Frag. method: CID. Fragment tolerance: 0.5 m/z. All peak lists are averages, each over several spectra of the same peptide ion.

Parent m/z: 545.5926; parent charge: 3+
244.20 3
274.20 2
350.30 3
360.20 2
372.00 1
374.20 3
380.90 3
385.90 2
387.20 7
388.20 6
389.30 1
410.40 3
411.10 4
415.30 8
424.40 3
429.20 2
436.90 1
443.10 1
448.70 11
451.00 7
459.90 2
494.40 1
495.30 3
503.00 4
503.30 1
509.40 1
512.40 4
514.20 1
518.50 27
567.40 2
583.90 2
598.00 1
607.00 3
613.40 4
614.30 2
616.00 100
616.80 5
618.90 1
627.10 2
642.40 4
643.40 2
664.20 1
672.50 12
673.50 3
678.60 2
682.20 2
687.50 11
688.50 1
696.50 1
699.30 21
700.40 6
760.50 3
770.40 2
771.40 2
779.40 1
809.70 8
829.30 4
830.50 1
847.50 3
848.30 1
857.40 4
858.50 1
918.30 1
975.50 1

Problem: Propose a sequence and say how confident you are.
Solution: QYLPEM(ox)SAGFNHPK
Estimated probability: 0.99

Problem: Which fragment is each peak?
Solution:
  244.20 y2
  350.30 y6++
  385.90 y7++
  387.20 b3-H2O
  429.20 y8++
  448.70 y12+++
  495.30 y4
  616.00 y11++
  642.40 y5
  643.40 y5 isotope
  672.50 y12++
  687.50 b12-H2O++
  699.30 y6
  700.40 y6 isotope
  770.40 y7
  771.40 y7 isotope
  857.40 y8
  858.50 y8 isotope

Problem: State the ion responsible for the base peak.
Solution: What appears at m/z 616.00 is y11++, namely the last 11 residues (PEMSAGFNHPK), charge 2+.